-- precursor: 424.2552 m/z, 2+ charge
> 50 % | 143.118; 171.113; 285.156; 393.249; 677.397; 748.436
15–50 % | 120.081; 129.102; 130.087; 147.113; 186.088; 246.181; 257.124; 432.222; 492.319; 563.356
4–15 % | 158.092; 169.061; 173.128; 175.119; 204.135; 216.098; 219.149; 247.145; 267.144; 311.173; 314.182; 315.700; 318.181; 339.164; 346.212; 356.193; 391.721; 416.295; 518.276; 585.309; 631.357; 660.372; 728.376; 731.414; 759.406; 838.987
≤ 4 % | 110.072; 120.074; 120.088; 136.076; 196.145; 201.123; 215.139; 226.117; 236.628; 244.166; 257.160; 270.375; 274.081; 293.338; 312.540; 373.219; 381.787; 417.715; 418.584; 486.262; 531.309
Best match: VANAVFVK
Match probability: 0.99
Lower-ranked matches: none close
Elemental formula: C40H66N10O10 | Precursor error: -0.6 ppm | From protein: Glia-derived nexin (SERPINE2, P07093) | Protein positions: 110-117 | Neutral mass: 846.496 Da
Ion assignments:
677.397: y6
748.436: y7
143.118: a2
393.249: y3
171.113: b2
285.156: b3
120.081: immonium F
432.222: int(NAVF)
186.088: int(AN)
147.113: y1
563.356: y5
246.181: y2
129.102: y1-H2O
257.124: int(ANA)
492.319: y4
130.087: y1-NH3
219.149: int(VF-CO)
247.145: int(VF)
356.193: b4
339.164: b4-NH3
660.372: y6-NH3
731.414: y7-NH3
267.144: b3-H2O
158.092: int(AN-CO)
585.309: b6-NH3
346.212: int(VFV)
318.181: int(AVF)
257.160: a3

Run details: The sample originates from Homo sapiens. Fragmented using HCD.